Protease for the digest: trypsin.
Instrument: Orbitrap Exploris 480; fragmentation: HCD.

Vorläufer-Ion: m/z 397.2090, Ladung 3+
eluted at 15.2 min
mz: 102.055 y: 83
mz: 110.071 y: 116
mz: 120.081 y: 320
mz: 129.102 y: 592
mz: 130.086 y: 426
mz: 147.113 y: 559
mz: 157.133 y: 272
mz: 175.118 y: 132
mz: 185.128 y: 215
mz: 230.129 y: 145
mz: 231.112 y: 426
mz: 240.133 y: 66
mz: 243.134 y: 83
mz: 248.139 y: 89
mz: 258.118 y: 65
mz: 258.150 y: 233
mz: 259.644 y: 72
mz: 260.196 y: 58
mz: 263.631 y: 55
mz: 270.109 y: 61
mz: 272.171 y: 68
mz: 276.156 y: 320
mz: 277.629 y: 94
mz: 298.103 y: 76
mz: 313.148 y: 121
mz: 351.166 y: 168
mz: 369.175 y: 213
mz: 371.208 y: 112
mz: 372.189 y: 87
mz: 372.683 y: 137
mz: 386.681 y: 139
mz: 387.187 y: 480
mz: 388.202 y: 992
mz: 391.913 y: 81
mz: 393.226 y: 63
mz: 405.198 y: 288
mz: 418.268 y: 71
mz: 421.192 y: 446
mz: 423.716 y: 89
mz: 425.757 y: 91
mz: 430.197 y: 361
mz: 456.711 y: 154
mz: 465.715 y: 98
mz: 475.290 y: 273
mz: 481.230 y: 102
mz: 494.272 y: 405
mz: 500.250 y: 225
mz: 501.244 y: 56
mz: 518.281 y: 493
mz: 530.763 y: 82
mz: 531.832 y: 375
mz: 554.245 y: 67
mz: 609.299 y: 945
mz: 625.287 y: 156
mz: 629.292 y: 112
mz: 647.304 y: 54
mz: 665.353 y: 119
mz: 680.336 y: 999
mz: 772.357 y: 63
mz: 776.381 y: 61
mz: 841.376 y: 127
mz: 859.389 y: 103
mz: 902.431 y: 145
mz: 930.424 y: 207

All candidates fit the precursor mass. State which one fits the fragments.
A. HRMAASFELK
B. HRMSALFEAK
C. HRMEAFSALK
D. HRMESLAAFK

Best fit: C

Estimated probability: 0.99
Peak assignments: y(1)+ 147.113; y(2)+ 260.196; y(4)+ 418.268; b(4)+ 554.245; b(4)++ 277.629; b(5)+ 625.287; b(5)++ 313.148; b(6)+ 772.357; b(6)++ 386.681; b(7)+ 859.389; b(7)++ 430.197; b(8)+ 930.424; b(8)++ 465.715; y(1)-H2O+ 129.102; y(1)-NH3+ 130.086; b(2)-H2O+ 276.156; b(7)-H2O+ 841.376; b(7)-H2O++ 421.192; b(8)-H2O++ 456.711; a(8)+ 902.431; immonium E 102.055; immonium H 110.071; immonium F 120.081